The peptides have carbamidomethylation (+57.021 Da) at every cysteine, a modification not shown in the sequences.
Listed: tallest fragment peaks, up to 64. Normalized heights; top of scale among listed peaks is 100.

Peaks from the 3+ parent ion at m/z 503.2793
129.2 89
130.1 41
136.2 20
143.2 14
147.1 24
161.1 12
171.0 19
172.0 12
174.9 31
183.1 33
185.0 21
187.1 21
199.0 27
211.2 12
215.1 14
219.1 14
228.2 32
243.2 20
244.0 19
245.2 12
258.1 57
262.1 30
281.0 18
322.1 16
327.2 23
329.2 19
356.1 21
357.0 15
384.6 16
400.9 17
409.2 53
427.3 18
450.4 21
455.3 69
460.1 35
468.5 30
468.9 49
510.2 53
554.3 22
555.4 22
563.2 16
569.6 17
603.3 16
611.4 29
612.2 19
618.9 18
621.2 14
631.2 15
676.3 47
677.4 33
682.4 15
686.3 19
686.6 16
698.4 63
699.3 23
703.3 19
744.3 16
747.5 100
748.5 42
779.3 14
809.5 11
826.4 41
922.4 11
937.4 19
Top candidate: KVGVAVQQSTTFSR [99%]
PTMs: none; Monoisotopic mass: 1506.8154 Da; Explained intensity: 27%; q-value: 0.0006; Precursor neutral mass: 1506.816 Da; Order taken from the database: K1-V2, V6-Q7, S9-T10
Ion assignments:
* 174.9 = y1
* 262.1 = y2
* 409.2 = y3
* 510.2 = y4
* 698.4 = y6
* 826.4 = y7
* 563.2 = y10(2+)
* 228.2 = b2
* 143.2 = b3(2+)
* 455.3 = b5
* 682.4 = b7
* 937.4 = y8-17
* 699.3 = y6 M+1

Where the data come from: Sample from Arabidopsis thaliana. The sample: material: seedlings (2-week-old); extract: anti-GFP immunoprecipitate. Digestion enzyme: trypsin. The instrument was Orbitrap Fusion. MS2 resolution: low (0.5 m/z tolerance).